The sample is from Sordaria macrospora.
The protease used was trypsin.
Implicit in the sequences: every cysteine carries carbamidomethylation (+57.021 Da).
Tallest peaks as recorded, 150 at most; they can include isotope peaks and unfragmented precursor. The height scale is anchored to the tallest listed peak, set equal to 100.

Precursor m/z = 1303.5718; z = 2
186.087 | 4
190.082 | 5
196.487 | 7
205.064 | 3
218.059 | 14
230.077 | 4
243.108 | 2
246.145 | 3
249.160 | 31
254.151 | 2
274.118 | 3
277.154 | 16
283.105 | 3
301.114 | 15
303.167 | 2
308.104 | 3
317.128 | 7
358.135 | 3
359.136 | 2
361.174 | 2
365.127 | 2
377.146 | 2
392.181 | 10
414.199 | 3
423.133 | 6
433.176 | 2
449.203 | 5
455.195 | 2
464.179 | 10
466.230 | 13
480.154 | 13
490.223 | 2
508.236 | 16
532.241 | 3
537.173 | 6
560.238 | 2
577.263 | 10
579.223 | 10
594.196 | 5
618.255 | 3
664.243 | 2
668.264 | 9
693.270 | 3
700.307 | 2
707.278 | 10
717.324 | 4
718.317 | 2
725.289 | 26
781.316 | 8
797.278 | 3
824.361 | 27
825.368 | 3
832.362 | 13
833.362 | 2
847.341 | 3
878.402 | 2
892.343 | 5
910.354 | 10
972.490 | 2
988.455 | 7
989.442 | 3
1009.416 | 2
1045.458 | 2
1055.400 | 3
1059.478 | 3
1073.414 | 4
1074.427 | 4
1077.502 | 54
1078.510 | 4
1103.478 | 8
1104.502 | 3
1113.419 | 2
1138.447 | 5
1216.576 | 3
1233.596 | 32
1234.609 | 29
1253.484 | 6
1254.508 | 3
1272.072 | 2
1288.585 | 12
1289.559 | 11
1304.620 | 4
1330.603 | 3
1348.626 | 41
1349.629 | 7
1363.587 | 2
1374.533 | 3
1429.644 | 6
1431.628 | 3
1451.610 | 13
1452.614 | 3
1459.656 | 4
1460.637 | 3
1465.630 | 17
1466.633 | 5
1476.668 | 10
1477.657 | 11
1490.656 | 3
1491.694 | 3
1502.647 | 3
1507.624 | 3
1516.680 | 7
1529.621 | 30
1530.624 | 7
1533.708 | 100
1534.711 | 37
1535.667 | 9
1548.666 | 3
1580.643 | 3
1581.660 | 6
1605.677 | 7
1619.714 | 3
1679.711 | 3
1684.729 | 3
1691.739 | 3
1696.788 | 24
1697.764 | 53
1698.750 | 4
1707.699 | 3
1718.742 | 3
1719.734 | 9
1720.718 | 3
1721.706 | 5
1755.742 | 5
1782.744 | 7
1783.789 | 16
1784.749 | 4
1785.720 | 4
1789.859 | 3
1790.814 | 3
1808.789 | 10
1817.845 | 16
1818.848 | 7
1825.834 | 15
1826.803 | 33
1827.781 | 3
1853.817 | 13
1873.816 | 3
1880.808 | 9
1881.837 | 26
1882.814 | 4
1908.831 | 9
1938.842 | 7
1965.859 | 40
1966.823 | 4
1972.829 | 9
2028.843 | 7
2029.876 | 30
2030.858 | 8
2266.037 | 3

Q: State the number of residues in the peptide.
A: It has 24 residues.

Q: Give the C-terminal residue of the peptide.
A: The residue is leucine or isoleucine (L/I).

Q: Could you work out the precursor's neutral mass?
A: 2605.129 Da, which is the difference m/z − 1.00728 multiplied by 2.

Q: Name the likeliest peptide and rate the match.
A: YLDGQGM[+15.9949]EYGQDRPGVVGCFDGGL
Assignment confidence: high

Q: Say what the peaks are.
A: 1533.708 y15 | 1077.502 y11 | 1348.626 y13 | 1965.859 y19-CH4SO | 1534.711 y15 iso1 | 1233.596 y12 | 249.160 a2 | 2029.876 y19 | 1529.621 b13 | 1234.609 y12 iso1 | 824.361 y8 | 1881.837 b17 | 725.289 y7 | 1696.788 y16 | 1465.630 b13-CH4SO | 277.154 b2 | 508.236 y5 | 1817.845 b17-CH4SO | 1825.834 y17 | 301.114 internal-DGQ | 218.059 internal-GC | 480.154 internal-GCFD | 1808.789 y17-NH3 | 910.354 b8 | 1476.668 y14 | 392.181 b3 | 464.179 internal-YGQD | 707.278 y7-H2O | 577.263 b5 | 1972.829 y18 | 668.264 y6 | 781.316 b7 | 1782.744 b16 | 1349.629 y13 iso1 | 1818.848 b17-CH4SO iso1 | 1938.842 b18 | 1516.680 y15-NH3 | 1530.624 b13 iso1 | 317.128 internal-VGC | 423.133 internal-CFD | 449.203 b4 | 1466.633 b13-CH4SO iso1 | 892.343 b8-H2O | 230.077 internal-DGG | 1459.656 y14-NH3 | 1073.414 b9 | 1078.510 y11 iso1 | 186.087 internal-GQ | 358.135 internal-DGQG | 1216.576 y12-NH3 | 246.145 y3 | 1055.400 b9-H2O | 308.104 internal-CF | 1059.478 y11-H2O | 205.064 internal-GM[+15.9949] | 1330.603 y13-H2O | 825.368 y8 iso1 | 414.199 internal-LDGQ | 1679.711 y16-NH3 | 1009.416 b9-CH4SO | 490.223 y5-H2O | 560.238 b5-NH3 | 361.174 y4 | 254.151 internal-PGV | 365.127 internal-GCF | 377.146 internal-FDGG | 1113.419 b10-NH3 | 243.108 internal-GQG

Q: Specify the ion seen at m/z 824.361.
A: m/z 824.361 is labelled y8, which refers to the last 8 residues (VGCFDGGL), charge 1+.

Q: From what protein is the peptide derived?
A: DUF7907 domain-containing protein (SMACR_09233, A0A8S8ZDT7), residues 236 to 259.